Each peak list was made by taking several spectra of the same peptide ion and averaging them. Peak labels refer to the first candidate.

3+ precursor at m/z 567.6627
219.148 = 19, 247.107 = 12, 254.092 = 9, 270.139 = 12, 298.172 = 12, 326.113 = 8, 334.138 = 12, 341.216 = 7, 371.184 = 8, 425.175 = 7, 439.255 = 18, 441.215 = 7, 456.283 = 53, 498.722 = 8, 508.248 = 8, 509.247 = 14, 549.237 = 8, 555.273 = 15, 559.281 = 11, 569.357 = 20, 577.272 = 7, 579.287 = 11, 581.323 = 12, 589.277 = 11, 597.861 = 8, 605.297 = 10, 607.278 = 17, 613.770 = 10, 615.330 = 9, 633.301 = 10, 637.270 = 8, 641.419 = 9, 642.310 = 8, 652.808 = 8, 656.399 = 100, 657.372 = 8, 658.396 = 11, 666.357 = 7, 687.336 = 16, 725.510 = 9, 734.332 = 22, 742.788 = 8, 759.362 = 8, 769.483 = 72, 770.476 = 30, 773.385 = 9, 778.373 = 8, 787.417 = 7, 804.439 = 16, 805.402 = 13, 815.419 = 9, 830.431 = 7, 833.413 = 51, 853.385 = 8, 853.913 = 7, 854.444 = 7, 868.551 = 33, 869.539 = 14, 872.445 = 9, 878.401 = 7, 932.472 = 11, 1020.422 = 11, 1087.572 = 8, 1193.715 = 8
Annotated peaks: 456.283 is y4, 569.357 is y5 +L, 656.399 is y6 +S, 769.483 is y7 +L, 868.551 is y8 +V, 1193.715 is y11 +PEV, 508.248 is b5, 605.297 is b6 +P, 734.332 is b7 +E, 833.413 is b8 +V, 932.472 is b9 +V, 439.255 is y4-17, 219.148 is a2, 805.402 is a8, 298.172 is int SLP, 770.476 is y7 M+1
Match: FVGGFPEVVLSLPALR
Match probability: 99%
PTMs: none | Theoretical neutral mass: 1699.9661 Da | Share of listed intensity explained: 51% | Cleavages seen: 8 of 15 | Order not shown by the fragments: F1-F5, P13-R16

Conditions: Taxonomy: Zea mays. Which fragmentation method? CID.